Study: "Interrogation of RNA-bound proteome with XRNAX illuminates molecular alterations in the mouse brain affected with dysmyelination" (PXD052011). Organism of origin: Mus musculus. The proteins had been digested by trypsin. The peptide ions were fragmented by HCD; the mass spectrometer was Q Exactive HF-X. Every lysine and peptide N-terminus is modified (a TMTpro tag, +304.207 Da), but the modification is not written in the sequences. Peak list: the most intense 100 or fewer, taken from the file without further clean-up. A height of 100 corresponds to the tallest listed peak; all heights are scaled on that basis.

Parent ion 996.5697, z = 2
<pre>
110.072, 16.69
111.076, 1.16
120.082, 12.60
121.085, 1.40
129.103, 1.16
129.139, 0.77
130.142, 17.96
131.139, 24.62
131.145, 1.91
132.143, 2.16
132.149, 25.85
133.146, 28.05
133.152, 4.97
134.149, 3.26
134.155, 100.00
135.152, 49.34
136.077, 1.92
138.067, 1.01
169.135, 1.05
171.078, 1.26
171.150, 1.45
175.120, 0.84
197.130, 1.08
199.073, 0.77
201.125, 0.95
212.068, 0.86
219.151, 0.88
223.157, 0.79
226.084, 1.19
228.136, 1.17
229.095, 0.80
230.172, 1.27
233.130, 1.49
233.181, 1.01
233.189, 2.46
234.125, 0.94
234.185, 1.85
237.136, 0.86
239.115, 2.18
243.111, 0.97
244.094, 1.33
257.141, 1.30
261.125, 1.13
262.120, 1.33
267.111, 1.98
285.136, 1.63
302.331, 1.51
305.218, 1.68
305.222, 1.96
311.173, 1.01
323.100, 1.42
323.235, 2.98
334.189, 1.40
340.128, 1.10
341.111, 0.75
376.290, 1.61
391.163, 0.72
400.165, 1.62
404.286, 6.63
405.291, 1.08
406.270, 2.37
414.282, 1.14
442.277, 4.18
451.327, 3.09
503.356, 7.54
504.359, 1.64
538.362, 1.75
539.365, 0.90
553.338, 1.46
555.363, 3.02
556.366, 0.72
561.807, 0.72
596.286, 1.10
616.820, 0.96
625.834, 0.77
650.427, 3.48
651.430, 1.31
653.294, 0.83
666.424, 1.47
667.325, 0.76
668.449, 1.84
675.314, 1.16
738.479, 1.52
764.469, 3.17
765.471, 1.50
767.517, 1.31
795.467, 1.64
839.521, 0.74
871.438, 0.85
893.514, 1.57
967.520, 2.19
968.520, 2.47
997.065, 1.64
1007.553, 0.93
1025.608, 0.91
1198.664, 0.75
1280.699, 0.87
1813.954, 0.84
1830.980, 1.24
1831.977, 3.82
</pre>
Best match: TFLEGDWTSLSK (probable)
Elemental formula: C79[13C]14H144N16[15N]4O27
Monoisotopic mass: 1991.0861 Da
Bond coverage: 9 of 11
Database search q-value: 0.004
Protein match: Putative RNA-binding protein 15B (Rbm15b, Q6PHZ5)
Organism: Mus musculus
Measured neutral mass: 1991.125 Da
Order taken from the database: G5-D6, S9-L10
Peak annotations: 451.327 (y1+) | 538.362 (y2+) | 738.479 (y4+) | 839.521 (y5+) | 1025.608 (y6+) | 406.270 (b1+) | 553.338 (b2+) | 666.424 (b3+) | 795.467 (b4+) | 967.520 (b6+) | 120.082 (immonium F) | 305.218 (intact tag) | 129.139 (tag reporter) | 130.142 (tag reporter) | 131.139 (tag reporter) | 131.145 (tag reporter) | 132.143 (tag reporter) | 132.149 (tag reporter) | 133.146 (tag reporter) | 133.152 (tag reporter) | 134.149 (tag reporter) | 134.155 (tag reporter) | 135.152 (tag reporter) | 121.085 (immonium F M+1) | 539.365 (y2+ M+1) | 968.520 (b6+ M+1)